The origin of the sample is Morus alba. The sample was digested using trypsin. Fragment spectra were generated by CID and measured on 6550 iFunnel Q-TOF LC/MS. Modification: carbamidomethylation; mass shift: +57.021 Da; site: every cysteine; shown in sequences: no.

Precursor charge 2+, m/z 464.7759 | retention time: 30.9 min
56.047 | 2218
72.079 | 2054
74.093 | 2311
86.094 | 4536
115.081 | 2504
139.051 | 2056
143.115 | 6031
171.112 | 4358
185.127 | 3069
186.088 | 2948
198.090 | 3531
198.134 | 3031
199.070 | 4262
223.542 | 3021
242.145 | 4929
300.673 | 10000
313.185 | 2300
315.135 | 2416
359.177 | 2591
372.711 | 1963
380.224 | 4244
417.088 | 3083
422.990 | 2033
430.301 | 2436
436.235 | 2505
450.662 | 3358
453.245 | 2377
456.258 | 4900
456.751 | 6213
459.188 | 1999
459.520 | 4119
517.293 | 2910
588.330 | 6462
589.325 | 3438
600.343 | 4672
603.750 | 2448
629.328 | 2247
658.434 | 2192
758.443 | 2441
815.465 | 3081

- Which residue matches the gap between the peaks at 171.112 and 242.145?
  It works out to 71.033, which fits alanine (A) (residue mass 71.037).

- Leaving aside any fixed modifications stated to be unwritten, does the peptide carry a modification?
  No.

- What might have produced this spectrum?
  LGAVALQEK
Confidence in the match: 0.98
Not ruled out: none in contention

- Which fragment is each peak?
  72.08: imm. V; 86.09: imm. L/I; 143.12: a2; 171.11: b2; 242.15: b3; 313.19: internal ALQ; 456.26: p-NH3²⁺; 517.29: y4; 588.33: y5; 758.44: y7; 815.47: y8

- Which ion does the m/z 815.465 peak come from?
  The peak at m/z 815.465 is assigned to y8, which represents the last 8 residues (GAVALQEK), charge 1+.

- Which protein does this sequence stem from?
  Uncharacterized protein (L484_002709, W9R7C3, Morus notabilis), residues 123 to 131.

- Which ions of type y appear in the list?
  y4, y5, y7 and y8.

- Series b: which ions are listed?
  b2 and b3.